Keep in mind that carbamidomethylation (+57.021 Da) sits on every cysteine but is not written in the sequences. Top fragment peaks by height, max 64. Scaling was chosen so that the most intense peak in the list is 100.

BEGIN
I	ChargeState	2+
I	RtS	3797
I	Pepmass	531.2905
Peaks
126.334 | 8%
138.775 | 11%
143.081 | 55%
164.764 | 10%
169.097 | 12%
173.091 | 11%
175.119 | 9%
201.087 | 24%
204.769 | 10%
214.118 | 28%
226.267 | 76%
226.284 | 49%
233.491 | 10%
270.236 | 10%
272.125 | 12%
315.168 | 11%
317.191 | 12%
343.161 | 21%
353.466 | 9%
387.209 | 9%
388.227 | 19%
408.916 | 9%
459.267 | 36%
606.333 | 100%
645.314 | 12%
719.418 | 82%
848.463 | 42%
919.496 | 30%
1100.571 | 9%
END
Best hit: AAAELFAAAAR (99%)
Mods: none; Error: -0.1 ppm; Bonds covered: 8 of 10; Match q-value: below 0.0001; Neutral mass: 1060.566 Da; Stretches of unproven order: none
Fragment assignments: {"143.08": "b2", "173.09": "AE-CO internal", "175.12": "y1", "201.09": "AE internal", "214.12": "b3", "272.13": "AAE internal", "315.17": "a4", "317.19": "y3", "343.16": "b4", "388.23": "y4", "459.27": "y5", "606.33": "y6", "719.42": "y7", "848.46": "y8", "919.50": "y9"}

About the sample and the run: The study's record names Synechocystis sp. PCC 6803 and Chlamydomonas reinhardtii. Experimental condition: extract: co-immunoprecipitation eluate, in-gel trypsin digest. Peptides were produced with trypsin as the protease. Frag. method: HCD.